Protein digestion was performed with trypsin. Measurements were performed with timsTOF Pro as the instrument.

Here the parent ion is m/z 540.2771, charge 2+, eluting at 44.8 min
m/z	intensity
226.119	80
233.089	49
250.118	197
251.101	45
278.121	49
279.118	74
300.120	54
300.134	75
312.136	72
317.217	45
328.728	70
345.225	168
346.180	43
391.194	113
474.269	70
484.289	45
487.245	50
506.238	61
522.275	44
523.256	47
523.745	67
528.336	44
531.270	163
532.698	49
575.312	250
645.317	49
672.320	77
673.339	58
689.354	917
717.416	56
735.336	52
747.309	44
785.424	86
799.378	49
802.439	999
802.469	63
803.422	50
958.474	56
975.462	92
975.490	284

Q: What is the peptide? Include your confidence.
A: NYINTEVAR
Match probability: 99%

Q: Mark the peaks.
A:
345.23  y3
474.27  y4
575.31  y5
689.35  y6
802.44  y7
391.19  b3
735.34  b6
672.32  y6-NH3
785.42  y7-NH3
250.12  a2
531.27  parent-H2O(2+)

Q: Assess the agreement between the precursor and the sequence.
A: Calculated m/z: 540.2776; error: -1.0 ppm.

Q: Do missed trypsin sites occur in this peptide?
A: Zero.

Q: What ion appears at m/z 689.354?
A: You are looking at y6 at m/z 689.354, which corresponds to the last 6 residues (NTEVAR), charge 1+.